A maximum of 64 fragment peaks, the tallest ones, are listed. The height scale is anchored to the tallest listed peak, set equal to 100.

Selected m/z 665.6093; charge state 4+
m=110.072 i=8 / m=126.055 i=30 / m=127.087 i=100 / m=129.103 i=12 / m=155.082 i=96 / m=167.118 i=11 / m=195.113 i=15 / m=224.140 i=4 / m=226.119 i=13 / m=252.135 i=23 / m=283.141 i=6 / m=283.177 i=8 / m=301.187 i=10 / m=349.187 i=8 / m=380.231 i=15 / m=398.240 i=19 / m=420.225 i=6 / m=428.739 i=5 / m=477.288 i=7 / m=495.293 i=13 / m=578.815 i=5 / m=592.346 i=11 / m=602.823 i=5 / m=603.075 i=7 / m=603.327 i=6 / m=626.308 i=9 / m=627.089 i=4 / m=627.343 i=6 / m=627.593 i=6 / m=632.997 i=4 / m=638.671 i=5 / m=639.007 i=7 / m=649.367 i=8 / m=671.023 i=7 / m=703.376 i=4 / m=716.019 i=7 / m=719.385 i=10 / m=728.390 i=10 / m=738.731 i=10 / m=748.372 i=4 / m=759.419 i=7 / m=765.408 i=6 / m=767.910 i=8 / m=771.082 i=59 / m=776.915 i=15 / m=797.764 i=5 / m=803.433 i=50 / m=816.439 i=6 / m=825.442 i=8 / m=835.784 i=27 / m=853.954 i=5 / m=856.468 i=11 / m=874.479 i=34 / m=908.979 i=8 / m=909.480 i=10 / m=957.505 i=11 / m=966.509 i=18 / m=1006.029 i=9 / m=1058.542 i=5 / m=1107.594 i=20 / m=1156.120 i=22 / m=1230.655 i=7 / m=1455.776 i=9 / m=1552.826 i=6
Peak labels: 301.187 [y3] | 398.240 [y4] | 495.293 [y5] | 592.346 [y6] | 649.367 [y7] | 874.479 [y9] | 1230.655 [y13] | 1455.776 [y15] | 728.390 [y15(2+)] | 1552.826 [y16] | 776.915 [y16(2+)] | 825.442 [y17(2+)] | 853.954 [y18(2+)] | 966.509 [y20(2+)] | 738.731 [y23(3+)] | 1156.120 [y24(2+)] | 771.082 [y24(3+)] | 803.433 [y25(3+)] | 835.784 [y26(3+)] | 627.089 [y26(4+)] | 155.082 [b2] | 252.135 [b3] | 349.187 [b4] | 1107.594 [b12] | 602.823 [b13(2+)] | 1006.029 [b21(2+)] | 671.023 [b21(3+)] | 129.103 [y1-18] | 283.177 [y3-18] | 380.231 [y4-18] | 578.815 [y12-17(2+)] | 127.087 [a2] | 224.140 [a3] | 167.118 [internal PP-28] | 195.113 [internal PP] | 226.119 [internal PQ] | 283.141 [internal PQG] | 420.225 [internal PPPQ] | 603.327 [b13(2+)+i] | 627.343 [y26(4+)+i] | 627.593 [y26(4+)+2i]
Candidates: {"GPPPPPGKPQGPPPQGGNKPQGPPPPGK": "99%"}
PTMs: none | Monoisotopic mass: 2658.4031 Da | Matched intensity: 80% | Precursor neutral mass: 2658.408 Da | Residues whose order the peaks leave open: G1-P2, P6-K8, P9-Q10, P14-Q15, G16-K19, P20-Q21, P26-K28

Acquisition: The analysed material came from Homo sapiens. Sample conditions: material: stimulated saliva; extract: LysC and trypsin digest; method: nano-LC C18 reversed phase, Q Exactive HF, top12 DDA HCD. Fragmented by HCD.